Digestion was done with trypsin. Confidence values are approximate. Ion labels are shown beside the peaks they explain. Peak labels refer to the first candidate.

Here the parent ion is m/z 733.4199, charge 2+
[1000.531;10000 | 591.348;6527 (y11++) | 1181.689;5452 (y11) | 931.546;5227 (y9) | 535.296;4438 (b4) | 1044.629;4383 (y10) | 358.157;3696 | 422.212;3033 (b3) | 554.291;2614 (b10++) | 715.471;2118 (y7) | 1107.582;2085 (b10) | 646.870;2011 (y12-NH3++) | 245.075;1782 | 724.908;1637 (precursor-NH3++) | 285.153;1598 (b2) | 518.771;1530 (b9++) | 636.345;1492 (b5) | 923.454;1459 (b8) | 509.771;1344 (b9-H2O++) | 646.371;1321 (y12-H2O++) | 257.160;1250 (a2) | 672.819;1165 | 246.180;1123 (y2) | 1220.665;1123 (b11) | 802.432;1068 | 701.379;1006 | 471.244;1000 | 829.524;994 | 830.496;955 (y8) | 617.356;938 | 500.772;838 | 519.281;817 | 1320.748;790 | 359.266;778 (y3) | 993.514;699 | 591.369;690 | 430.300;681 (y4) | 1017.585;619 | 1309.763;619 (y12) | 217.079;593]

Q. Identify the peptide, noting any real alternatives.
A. (+57.02)-VQHITDATLAIVK
Assignment confidence: good, 85%
Alternative assignments: none of these [speculative, 15%]

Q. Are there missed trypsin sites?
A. There are none.